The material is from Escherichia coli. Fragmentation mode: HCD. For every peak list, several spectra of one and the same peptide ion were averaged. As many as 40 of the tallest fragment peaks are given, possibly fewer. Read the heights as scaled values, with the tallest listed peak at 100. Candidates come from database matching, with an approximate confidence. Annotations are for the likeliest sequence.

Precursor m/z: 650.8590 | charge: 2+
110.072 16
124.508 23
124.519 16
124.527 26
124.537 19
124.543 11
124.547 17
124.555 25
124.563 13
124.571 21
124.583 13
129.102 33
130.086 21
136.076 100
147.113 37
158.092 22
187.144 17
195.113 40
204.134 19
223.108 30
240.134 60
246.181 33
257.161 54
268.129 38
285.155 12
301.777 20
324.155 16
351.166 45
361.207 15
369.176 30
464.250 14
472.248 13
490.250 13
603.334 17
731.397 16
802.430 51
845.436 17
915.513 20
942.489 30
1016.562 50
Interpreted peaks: 147.11 y1+ +K | 246.18 y2+ +V | 361.21 y3+ +D | 490.25 y4+ +E | 603.33 y5+ +L | 731.40 y6+ +Q | 802.43 y7+ +A | 915.51 y8+ +I | 1016.56 y9+ +T | 285.16 b2+ +[Carbamidomethyl]-QV | 129.10 y1-H2O+ | 130.09 y1-NH3+ | 268.13 b2-NH3+ | 369.18 b3-NH3+ | 158.09 a1+ | 257.16 a2+
Best candidate: [Carbamidomethyl]-QVTIAQLEDVK
Assignment confidence: 99%
Monoisotopic mass: 1299.7034 Da
Bond coverage: 9 of 10
Species: Escherichia coli